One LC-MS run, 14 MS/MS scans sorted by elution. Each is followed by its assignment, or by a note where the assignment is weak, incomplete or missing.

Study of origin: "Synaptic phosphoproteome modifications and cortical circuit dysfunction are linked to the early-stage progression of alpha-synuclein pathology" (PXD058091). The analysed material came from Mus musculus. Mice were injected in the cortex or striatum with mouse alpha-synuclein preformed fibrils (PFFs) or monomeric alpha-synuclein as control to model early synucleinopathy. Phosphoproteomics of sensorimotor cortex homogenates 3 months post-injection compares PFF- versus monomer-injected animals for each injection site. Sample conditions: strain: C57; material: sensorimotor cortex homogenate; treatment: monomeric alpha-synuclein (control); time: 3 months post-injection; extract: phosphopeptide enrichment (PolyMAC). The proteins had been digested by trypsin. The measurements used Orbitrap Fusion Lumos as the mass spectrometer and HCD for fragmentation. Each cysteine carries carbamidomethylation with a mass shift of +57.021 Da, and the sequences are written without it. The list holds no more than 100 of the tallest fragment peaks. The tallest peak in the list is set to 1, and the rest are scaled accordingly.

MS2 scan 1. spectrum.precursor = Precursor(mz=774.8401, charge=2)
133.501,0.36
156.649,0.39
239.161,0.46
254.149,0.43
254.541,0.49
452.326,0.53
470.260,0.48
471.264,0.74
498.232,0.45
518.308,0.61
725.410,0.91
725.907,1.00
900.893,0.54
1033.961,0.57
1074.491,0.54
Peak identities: no ion series assigned
Hits: no peptide assigned

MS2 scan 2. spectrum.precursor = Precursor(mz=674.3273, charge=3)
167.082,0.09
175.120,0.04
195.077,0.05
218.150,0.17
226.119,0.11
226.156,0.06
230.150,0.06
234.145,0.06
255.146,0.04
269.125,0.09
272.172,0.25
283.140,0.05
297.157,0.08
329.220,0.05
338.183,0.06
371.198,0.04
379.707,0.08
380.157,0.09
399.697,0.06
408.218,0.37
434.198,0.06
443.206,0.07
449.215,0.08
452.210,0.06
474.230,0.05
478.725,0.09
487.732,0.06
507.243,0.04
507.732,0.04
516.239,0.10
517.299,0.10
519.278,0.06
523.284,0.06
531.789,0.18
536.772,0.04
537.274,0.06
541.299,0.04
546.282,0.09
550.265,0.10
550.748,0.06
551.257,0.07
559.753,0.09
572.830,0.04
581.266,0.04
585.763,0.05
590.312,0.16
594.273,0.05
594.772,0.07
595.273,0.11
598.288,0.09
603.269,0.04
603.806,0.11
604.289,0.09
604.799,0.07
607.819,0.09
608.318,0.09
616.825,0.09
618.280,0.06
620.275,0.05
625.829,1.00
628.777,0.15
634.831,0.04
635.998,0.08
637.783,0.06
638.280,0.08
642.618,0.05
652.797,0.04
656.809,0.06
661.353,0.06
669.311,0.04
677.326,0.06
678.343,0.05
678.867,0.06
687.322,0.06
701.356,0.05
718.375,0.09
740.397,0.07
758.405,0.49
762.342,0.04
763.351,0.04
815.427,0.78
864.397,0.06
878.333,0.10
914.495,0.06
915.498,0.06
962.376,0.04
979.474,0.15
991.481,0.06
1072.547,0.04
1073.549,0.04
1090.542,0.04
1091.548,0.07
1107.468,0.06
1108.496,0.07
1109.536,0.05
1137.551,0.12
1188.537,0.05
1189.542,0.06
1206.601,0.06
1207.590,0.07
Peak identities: no ion series assigned
Hits: unidentified

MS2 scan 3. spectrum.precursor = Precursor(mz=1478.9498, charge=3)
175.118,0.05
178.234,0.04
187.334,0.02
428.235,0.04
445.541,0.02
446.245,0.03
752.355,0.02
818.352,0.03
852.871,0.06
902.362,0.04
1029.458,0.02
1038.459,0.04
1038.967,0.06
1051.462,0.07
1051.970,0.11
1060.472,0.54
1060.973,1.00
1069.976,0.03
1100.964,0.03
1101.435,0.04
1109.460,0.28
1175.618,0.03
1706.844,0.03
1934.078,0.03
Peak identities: no ion series assigned
Hits: unassigned

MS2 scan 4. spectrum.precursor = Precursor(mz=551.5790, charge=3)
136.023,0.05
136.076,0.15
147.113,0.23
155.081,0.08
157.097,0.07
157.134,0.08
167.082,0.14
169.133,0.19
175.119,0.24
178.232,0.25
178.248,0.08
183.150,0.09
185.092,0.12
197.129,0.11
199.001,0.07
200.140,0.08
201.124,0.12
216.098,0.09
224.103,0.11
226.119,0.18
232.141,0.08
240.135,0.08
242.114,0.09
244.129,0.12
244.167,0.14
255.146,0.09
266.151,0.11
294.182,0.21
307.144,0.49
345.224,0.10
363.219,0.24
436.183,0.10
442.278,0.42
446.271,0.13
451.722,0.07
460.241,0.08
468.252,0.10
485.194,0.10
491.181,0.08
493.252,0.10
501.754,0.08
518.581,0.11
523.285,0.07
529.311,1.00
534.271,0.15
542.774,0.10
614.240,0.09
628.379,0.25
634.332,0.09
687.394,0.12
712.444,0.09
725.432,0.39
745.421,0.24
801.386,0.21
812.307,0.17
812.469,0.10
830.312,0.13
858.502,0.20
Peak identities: no ion series assigned
Hits: none found

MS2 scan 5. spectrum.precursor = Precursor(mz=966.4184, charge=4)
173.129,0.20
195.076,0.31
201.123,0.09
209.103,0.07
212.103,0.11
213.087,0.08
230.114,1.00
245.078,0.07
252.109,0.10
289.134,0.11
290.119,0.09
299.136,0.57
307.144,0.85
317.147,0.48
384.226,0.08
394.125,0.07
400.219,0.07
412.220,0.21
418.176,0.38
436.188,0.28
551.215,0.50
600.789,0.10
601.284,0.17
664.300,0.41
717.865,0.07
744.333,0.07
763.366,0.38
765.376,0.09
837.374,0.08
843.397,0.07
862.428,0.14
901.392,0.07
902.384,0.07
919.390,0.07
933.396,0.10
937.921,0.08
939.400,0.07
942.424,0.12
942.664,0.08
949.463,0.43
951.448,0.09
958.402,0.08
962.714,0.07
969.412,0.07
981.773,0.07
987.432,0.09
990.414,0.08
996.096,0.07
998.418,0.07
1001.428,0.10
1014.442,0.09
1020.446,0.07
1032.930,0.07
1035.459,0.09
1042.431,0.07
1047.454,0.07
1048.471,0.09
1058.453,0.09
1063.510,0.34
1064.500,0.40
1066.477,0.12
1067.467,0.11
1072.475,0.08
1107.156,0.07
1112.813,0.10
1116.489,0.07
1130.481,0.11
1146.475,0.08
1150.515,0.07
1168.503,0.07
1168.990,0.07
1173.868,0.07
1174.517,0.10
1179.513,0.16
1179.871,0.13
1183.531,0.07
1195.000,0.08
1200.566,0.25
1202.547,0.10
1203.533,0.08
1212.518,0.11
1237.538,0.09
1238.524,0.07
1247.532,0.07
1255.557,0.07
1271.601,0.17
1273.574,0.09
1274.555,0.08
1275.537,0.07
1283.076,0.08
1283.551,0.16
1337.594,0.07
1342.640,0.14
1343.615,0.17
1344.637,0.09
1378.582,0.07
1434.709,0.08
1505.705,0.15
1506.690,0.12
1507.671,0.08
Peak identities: [(230.114, "b2"), (307.144, "y2"), (299.136, "b3-H2O"), (551.215, "y4"), (317.147, "b3"), (949.463, "y8"), (664.300, "y5"), (418.176, "y3-H2O"), (763.366, "y6"), (1063.510, "y9"), (436.188, "y3"), (1200.566, "y10"), (412.220, "b4-H2O"), (173.129, "internal SI-CO"), (1271.601, "y11"), (1505.705, "y13"), (1342.640, "y12"), (862.428, "y7"), (289.134, "y2-H2O"), (212.103, "b2-H2O"), (1202.547, "b10"), (252.109, "internal NH"), (600.789, "y10^2+"), (201.123, "internal SI"), (1048.471, "b9-NH3"), (290.119, "y2-NH3"), (951.448, "b8"), (1203.533, "y21-H3PO4^2+"), (937.921, "y16-H2O^2+"), (213.087, "b2-NH3"), (245.078, "internal DE"), (394.125, "internal YDD"), (209.103, "internal AH"), (400.219, "internal NSVV"), (919.390, "b15-H2O^2+"), (1183.531, "y10-NH3")]
Hits:
  TQSIYDDKNHRES[Phospho]NSNQCVYAAHNSVVIDECK isolated at M+1, probability 90%

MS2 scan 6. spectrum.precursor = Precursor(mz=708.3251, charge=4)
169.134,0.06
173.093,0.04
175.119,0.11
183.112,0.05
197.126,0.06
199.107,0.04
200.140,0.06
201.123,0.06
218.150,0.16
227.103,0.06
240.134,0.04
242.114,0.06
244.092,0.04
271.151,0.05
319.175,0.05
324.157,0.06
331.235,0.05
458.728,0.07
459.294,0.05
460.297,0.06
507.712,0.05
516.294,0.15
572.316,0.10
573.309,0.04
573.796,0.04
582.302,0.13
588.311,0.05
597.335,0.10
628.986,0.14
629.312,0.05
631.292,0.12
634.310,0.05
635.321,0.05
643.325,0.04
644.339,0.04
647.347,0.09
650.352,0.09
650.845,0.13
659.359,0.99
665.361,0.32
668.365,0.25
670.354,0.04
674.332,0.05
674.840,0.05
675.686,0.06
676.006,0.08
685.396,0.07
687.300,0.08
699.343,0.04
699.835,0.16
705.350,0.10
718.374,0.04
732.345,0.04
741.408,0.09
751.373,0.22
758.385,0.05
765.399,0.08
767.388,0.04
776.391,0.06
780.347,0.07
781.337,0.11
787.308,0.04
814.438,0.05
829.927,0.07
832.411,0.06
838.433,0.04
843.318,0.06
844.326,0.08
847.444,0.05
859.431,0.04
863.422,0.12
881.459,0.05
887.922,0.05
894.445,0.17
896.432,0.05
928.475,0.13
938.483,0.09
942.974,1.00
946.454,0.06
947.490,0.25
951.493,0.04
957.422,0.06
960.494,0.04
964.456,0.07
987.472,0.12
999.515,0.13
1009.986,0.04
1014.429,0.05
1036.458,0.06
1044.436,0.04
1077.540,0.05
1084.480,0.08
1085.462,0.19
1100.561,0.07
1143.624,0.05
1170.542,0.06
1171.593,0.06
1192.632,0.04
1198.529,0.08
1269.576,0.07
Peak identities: no ion series assigned
Hits: no reliable match

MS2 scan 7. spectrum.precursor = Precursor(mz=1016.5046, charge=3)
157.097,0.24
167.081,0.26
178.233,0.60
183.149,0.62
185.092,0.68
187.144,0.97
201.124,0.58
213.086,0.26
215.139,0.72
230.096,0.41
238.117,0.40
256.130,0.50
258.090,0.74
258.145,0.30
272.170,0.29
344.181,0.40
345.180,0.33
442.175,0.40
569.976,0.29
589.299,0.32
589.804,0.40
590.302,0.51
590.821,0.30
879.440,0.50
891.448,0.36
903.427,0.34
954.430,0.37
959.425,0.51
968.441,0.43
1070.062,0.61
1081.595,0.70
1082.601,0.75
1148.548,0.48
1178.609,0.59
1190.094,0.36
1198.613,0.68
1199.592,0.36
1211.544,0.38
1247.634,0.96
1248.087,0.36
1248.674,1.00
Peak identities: no ion series assigned
Hits: no peptide assigned

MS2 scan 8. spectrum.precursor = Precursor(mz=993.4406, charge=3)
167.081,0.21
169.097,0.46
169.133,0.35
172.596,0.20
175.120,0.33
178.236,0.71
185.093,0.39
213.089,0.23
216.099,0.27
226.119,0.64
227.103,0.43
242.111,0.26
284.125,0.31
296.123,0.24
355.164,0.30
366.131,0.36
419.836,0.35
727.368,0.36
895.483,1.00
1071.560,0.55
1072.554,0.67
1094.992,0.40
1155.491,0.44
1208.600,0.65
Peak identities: no ion series assigned
Hits: none found

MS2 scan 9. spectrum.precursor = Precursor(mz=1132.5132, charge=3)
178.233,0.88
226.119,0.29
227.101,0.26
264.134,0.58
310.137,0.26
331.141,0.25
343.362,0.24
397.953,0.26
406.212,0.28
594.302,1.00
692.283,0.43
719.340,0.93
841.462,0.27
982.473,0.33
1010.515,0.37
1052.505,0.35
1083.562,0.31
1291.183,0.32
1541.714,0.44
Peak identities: no ion series assigned
Hits: no peptide assigned

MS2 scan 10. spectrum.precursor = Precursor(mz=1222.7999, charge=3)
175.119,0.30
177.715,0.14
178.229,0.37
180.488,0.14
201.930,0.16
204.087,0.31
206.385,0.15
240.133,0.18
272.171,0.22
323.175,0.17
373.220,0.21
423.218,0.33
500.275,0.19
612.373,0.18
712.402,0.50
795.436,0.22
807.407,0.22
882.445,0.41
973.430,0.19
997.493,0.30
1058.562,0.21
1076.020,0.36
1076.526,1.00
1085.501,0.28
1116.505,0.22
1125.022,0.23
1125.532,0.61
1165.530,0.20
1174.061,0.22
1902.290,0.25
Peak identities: no ion series assigned
Hits: unidentified

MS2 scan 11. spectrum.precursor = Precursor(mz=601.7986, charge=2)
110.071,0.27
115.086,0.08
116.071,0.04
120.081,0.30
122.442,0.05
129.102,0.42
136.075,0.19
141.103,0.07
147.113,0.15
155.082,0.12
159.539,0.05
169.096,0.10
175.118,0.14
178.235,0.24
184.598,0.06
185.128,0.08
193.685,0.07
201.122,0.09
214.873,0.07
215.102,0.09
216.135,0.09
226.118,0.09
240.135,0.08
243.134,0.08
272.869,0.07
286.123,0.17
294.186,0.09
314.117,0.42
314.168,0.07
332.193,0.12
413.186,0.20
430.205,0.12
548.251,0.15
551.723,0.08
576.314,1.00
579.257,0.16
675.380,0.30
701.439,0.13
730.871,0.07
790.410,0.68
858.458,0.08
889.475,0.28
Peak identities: no ion series assigned
Hits: not identified

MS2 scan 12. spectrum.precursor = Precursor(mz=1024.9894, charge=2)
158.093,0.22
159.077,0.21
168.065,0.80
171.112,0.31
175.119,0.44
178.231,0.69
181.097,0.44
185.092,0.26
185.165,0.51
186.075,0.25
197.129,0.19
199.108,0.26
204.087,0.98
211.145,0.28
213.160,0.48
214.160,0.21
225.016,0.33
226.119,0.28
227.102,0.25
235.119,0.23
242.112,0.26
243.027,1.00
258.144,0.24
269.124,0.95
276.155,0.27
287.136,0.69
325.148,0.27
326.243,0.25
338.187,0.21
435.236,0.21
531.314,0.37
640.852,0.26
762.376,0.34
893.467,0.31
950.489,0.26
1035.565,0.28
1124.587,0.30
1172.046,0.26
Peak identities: no ion series assigned
Hits: unknown

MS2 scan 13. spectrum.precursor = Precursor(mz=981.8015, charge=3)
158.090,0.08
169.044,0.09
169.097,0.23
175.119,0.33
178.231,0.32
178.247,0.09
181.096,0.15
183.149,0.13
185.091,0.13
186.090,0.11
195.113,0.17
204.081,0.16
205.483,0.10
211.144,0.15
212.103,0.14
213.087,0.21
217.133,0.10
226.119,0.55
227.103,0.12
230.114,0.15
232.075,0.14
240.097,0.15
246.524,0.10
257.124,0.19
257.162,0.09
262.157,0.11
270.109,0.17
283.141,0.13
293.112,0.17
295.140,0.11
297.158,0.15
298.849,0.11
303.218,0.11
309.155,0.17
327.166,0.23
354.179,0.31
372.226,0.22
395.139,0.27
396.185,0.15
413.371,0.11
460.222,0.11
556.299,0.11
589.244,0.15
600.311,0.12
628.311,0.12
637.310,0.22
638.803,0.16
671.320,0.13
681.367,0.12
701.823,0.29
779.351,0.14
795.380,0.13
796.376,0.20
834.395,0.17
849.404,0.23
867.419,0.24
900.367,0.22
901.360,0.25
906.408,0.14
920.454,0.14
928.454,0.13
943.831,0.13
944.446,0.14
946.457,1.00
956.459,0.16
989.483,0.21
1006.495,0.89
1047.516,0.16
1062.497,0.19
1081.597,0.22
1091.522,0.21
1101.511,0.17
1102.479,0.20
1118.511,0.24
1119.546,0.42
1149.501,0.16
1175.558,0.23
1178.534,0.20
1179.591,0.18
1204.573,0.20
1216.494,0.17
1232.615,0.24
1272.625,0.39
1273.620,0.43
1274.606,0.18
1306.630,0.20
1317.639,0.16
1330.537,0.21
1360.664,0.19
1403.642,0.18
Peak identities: no ion series assigned
Hits: no reliable match

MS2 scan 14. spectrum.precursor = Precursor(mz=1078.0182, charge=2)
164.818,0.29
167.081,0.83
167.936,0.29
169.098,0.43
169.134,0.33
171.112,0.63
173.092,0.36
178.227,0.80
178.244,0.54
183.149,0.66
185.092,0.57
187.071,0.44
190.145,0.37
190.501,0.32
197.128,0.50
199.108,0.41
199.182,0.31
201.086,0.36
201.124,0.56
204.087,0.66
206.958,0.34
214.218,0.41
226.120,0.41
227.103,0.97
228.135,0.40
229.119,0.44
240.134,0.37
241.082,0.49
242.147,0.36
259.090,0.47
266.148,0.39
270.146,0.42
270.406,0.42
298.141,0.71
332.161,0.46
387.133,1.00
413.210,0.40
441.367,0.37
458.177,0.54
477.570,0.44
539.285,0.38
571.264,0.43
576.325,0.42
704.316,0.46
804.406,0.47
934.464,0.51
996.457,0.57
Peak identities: no ion series assigned
Hits: unassigned